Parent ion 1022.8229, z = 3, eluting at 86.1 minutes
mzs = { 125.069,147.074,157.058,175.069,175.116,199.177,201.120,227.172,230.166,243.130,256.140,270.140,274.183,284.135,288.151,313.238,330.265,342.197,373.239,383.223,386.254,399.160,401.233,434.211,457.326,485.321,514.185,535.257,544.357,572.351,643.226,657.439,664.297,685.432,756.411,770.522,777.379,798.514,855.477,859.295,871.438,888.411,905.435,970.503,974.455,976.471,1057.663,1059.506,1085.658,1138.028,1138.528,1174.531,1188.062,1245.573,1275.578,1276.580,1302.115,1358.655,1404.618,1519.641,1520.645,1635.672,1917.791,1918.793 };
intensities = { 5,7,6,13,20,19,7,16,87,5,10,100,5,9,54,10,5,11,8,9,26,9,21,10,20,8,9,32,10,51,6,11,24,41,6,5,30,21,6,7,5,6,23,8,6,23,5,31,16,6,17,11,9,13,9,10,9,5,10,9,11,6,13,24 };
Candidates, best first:
1. SSILLDVK(+229.16)PWDDETDM(+15.99)AQLETC(+57.02)VR [high]
Modified residues: a TMT 6/10/11-plex tag on K8, oxidation on M16 and carbamidomethylation on C22
Calculated mass: 3065.4888 Da
Matched intensity: 73%
Bond coverage: 12 of 23
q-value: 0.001
Protein: Elongation factor 1-delta (Eef1d, P57776)
Protein's organism: Mus musculus
Order not fixed by the main ion series: L5-K8, P9-M16
Matched peaks: y1 at 175.116, y2 at 274.183, y3 at 434.211, y4 at 535.257, y5 at 664.297, y6 at 777.379, y7 at 905.435, y8 at 976.471, b2 at 175.069, b3 at 288.151, b4 at 401.233, b8 at 1085.658, y7-NH3 at 888.411, y9-CH4SO at 1059.506, y10-CH4SO at 1174.531, y11-CH4SO at 1275.578, y12-CH4SO at 1404.618, y13-CH4SO at 1519.641, y16-CH4SO at 1917.791, b2-H2O at 157.058, b3-H2O at 270.140, b4-H2O at 383.223, a2 at 147.074, a4 at 373.239, a8 at 1057.663, internal LLD at 342.197, internal PWD at 399.160, internal PWDD at 514.185, internal DVK(+229.16) at 572.351, internal PWDDE at 643.226, internal LDVK(+229.16) at 685.432, internal K(+229.16)PWD at 756.411, tag ion at 230.166, y11-CH4SO isotope at 1276.580, y13-CH4SO isotope at 1520.645, y16-CH4SO isotope at 1918.793

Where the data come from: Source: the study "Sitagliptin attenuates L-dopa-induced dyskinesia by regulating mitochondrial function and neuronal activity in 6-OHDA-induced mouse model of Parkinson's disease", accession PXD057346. Source species: Mus musculus. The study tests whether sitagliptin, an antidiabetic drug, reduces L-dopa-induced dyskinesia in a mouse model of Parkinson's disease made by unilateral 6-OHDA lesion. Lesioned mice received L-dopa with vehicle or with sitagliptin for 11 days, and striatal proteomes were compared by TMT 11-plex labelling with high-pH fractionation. Sample details: run type: fraction series; material: striatum; mixed conditions: vehicle + L-dopa and sitagliptin + L-dopa; fraction: fraction 11. Proteolysis: trypsin. Fragmentation by HCD; spectra measured on Orbitrap Exploris 240.